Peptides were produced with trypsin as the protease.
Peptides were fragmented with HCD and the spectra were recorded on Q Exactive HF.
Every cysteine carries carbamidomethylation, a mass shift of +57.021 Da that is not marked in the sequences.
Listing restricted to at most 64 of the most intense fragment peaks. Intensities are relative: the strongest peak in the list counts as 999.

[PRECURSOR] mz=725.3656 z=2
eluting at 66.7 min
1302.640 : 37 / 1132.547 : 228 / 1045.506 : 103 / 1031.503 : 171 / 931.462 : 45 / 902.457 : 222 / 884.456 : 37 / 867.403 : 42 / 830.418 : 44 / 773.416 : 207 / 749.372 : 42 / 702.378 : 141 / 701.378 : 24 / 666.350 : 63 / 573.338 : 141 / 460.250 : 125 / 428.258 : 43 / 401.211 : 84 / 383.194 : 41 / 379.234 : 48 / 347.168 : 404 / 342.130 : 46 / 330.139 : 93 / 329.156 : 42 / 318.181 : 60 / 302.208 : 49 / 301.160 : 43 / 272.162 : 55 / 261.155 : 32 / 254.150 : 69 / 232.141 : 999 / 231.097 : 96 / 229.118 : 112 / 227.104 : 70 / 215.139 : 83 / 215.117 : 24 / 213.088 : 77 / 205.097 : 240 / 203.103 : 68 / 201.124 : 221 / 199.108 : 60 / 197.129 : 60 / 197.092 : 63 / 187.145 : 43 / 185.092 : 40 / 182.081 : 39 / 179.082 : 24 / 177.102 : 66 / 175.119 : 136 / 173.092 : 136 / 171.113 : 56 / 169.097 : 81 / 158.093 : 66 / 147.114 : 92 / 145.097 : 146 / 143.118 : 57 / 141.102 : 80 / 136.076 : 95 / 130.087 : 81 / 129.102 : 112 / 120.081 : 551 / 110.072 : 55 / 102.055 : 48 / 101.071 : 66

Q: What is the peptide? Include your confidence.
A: FGLTEEAEIIN[Deamidated]GR (firm)

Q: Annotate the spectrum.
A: 175.119 is y1; 232.141 is y2; 347.168 is y3; 460.250 is y4; 573.338 is y5; 702.378 is y6; 773.416 is y7; 902.457 is y8; 1031.503 is y9; 1132.547 is y10; 205.097 is b2; 318.181 is b3; 158.093 is y1-NH3; 215.117 is y2-NH3; 329.156 is y3-H2O; 330.139 is y3-NH3; 884.456 is y8-H2O; 177.102 is a2; 143.118 is internal-GL-CO; 171.113 is internal-GL; 187.145 is internal-LT-CO; 197.129 is internal-LT-H2O; 201.124 is internal-IN[Deamidated]-CO; 203.103 is internal-TE-CO; 213.088 is internal-TE-H2O; 215.139 is internal-LT; 229.118 is internal-IN[Deamidated]; 231.097 is internal-TE; 254.150 is internal-GLT-H2O; 272.162 is internal-GLT; 102.055 is imm(E); 120.081 is imm(F)